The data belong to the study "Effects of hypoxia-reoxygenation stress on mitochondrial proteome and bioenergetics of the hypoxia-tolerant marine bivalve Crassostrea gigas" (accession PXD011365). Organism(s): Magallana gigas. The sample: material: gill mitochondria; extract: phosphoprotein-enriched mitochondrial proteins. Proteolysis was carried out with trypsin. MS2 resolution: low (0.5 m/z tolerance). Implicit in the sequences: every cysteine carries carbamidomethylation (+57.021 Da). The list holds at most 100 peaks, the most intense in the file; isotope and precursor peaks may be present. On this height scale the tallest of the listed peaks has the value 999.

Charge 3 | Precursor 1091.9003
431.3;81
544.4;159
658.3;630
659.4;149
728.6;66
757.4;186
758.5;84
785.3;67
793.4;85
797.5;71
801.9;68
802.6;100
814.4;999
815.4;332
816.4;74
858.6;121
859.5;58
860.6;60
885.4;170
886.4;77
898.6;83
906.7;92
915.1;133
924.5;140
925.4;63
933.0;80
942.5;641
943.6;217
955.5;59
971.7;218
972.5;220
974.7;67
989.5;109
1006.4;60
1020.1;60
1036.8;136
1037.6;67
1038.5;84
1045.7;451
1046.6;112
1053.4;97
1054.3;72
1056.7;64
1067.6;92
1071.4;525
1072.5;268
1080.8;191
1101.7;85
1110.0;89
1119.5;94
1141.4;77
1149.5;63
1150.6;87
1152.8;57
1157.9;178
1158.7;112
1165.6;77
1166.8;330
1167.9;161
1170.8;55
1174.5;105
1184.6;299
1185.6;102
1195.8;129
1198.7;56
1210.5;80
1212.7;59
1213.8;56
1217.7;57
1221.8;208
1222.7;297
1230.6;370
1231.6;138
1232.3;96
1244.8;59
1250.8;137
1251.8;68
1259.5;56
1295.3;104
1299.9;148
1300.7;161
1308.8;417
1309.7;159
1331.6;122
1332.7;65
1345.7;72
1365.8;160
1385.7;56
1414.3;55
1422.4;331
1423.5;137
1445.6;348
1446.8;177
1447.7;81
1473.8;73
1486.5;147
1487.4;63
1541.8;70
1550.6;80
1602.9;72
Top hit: ILDSNKNGEINFQELINFIEGAGVNLQQR (prob. 99%)
Mods: none
Elemental formula: C143H229N41O47
Calculated mass: 3272.6790 Da
Precursor mass error: +0.0 ppm
Bond coverage: 19 of 28
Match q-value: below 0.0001
Protein match: EF-hand domain-containing protein (A0A8W8MDN1)
Order not fixed by the main ion series: I1-N7, G8-N11
Peak labels:
y3	431.3
y4	544.4
y5	658.3
y5 isotope	659.4
y6	757.4
y6 isotope	758.5
b7	785.3
y7-NH3	797.5
b14 2+	801.9
y7	814.4
y7 isotope	815.4
b15 2+	858.6
y8	885.4
y8 isotope	886.4
b16 2+	915.1
y9-H2O	924.5
y9	942.5
y9 isotope	943.6
y18 2+	1038.5
b18 2+	1045.7
y10	1071.4
y10 isotope	1072.5
b20 2+	1166.8
y11	1184.6
y11 isotope	1185.6
b11	1198.7
b22 2+	1230.6
b24 2+	1308.8
y12	1331.6
y12 isotope	1332.7
b12	1345.7
b25 2+	1365.8
b26 2+	1422.4
y13	1445.6
y13 isotope	1446.8
b13	1473.8
b27 2+	1486.5
b28 2+	1550.6
b14	1602.9